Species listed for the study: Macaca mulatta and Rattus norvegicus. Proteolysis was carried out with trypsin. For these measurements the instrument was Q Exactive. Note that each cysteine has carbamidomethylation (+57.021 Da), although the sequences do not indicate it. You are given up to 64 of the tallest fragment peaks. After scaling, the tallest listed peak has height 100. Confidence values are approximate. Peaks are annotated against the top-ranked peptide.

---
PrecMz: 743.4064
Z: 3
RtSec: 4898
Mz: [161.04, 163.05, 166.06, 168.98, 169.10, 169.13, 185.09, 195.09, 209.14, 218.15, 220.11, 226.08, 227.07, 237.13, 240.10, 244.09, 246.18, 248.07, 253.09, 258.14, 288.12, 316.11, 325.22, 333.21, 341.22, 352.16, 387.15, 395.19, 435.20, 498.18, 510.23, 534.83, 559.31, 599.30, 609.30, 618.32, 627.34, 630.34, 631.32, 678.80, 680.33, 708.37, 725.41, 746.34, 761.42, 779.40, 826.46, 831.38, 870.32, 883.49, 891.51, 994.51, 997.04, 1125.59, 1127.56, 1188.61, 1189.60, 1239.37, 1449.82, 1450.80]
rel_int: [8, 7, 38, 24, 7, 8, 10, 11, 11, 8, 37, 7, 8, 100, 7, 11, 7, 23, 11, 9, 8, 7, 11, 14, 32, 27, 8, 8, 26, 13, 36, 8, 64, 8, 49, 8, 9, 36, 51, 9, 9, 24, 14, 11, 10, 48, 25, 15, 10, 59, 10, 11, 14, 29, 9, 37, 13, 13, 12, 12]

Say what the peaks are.
y(2) (246.18); y(3) (333.21); y(5) (559.31); y(6) (630.34); y(8) (826.46); y(9) (883.49); y(11) (1125.59); y(12)²⁺ (627.34); y(14)²⁺ (725.41); b(2) (237.13); b(3) (352.16); b(5) (510.23); b(6) (609.30); b(7) (708.37); b(8) (779.40); y(10)-NH3 (994.51); a(2) (209.14); int. AP (169.10); int. HD (253.09); int. SAV (258.14); int. PVK (325.22); int. AVVA (341.22)

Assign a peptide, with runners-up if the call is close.
VHDSAVVAPVKNQGPVAPESVK [very high, 99%]

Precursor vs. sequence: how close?
Expected m/z 743.4060; deviation +0.6 ppm.

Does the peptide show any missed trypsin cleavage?
Total missed: 1 (after K11).

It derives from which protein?
Microtubule associated protein 6 (MAP6, A0A5F8AFI8, Macaca mulatta), residues 672 to 693 (not unique: other genes encoding it, 1).